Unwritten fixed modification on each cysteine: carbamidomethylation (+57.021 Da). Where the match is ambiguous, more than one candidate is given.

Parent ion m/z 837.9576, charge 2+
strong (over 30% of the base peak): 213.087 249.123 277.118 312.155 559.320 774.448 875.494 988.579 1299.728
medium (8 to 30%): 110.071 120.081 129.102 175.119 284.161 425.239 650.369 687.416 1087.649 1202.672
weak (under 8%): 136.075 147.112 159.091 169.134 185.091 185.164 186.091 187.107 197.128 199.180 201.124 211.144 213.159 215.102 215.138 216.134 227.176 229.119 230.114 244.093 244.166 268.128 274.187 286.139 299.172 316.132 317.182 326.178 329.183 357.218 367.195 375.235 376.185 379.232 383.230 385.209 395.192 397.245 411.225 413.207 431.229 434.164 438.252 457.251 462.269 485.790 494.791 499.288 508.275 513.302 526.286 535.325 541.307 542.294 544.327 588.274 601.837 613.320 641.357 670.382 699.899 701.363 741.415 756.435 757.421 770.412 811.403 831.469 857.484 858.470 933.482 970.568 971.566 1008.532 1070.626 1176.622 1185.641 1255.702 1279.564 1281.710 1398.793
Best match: FEVPDVLTSKPSTVR
Chance of being right: 0.99
Mods: none
Theoretical neutral mass: 1673.8988 Da
Mass error: +1.1 ppm
Bonds covered: 13 of 14
Observed mass: 1673.901 Da
Assignments: immonium F (120.081), int(VP-CO) (169.134), y1 (175.119), int(PS) (185.091), int(VL-CO) (185.164), int(DV-CO) (187.107), int(VP) (197.128), int(TV) (201.124), int(PD) (213.087), int(VL) (213.159), int(DV) (215.102), int(LT) (215.138), int(SK) (216.134), int(EV) (229.119), a2 (249.123), int(PST-H2O) (268.128), y2 (274.187), b2 (277.118), int(PST) (286.139), int(TSK-H2O) (299.172), int(VPD) (312.155), int(TSK) (317.182), y3 (375.235), b3 (376.185), int(PSTV) (385.209), int(VPDV) (411.225), int(PDVL) (425.239), y8++ (438.252), y4 (462.269), y9-H2O++ (485.790), y9++ (494.791), int(PDVLT) (526.286), y10-H2O++ (535.325), y5-H2O (541.307), y5-NH3 (542.294), y10++ (544.327), y5 (559.320), y11++ (601.837), int(PDVLTS) (613.320), y12-H2O++ (641.357), y12++ (650.369), y6-NH3 (670.382), y6 (687.416), y13++ (699.899), b13++ (701.363), y7-H2O (756.435), y7-NH3 (757.421), y7 (774.448), y8-H2O (857.484), y8-NH3 (858.470), y8 (875.494), y9-H2O (970.568), y9 (988.579), y10-NH3 (1070.626), y10 (1087.649), y11-NH3 (1185.641), y11 (1202.672), y12-H2O (1281.710), y12 (1299.728), y13 (1398.793)

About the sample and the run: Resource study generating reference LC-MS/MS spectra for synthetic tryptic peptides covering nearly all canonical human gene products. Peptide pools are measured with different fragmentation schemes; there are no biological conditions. The method of fragmentation was HCD. These are synthetic peptides, not a digest.